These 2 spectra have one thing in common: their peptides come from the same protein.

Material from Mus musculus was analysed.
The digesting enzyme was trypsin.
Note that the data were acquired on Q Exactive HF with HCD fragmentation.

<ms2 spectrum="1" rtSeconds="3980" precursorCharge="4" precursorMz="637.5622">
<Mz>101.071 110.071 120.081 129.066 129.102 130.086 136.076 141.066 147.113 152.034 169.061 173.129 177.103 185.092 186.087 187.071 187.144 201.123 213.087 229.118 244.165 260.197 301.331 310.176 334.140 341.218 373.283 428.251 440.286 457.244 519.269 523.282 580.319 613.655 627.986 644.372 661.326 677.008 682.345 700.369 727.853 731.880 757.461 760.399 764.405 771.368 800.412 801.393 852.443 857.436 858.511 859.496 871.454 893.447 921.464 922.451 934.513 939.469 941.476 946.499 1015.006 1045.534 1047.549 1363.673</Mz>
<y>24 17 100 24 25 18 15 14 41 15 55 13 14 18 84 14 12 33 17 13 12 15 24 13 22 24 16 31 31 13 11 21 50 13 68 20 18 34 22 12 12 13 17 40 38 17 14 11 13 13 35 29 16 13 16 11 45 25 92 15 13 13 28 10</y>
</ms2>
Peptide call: GQEGFFPANHVASETLYRDSPPK - firm, 99%
Assigned peaks:
101.071  immonium Q
110.071  immonium H
120.081  immonium F
129.102  y1-18
130.086  y1-17
136.076  immonium Y
147.113  y1
169.061  b2-17
185.092  SP internal
186.087  b2
187.071  EG internal
244.165  y2
334.140  EGF internal
341.218  y3
428.251  y4
519.269  PANHV internal
627.986  y17^3
677.008  y18^3
682.345  y12^2
731.880  y13^2
800.412  y14^2
857.436  y15^2
941.476  y17^2
1015.006  y18^2
1363.673  y12

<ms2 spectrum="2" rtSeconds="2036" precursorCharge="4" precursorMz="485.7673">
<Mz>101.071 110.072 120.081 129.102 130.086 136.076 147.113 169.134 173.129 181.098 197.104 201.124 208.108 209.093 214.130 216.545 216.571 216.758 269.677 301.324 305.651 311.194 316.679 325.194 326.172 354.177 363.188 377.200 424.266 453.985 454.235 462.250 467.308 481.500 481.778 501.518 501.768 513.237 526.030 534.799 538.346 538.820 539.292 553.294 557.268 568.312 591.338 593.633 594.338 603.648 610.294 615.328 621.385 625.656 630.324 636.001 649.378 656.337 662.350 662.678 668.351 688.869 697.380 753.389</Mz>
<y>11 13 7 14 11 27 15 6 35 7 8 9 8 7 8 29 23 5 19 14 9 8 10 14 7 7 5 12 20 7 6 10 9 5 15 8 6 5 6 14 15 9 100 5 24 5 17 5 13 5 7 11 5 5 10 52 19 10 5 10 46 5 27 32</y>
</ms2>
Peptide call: GRPLDPRLGPQPVGHSEK - firm, 99%
Assigned peaks:
101.071  immonium Q
110.072  immonium H
129.102  y1-18
130.086  y1-17
147.113  y1
197.104  b2-17
214.130  b2
326.172  PLD internal
363.188  y3
377.200  y7^2
424.266  b4
481.778  b9^2
539.292  b5
557.268  y5
594.338  b11^2
649.378  PRLGPQ internal
656.337  y6
753.389  y7

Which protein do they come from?
Jouberin (Ahi1, Q8K3E5).

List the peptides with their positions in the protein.
GQEGFFPANHVASETLYRDSPPK (947-969), GRPLDPRLGPQPVGHSEK (999-1016).

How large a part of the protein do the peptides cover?
41 of its 1047 residues (4%).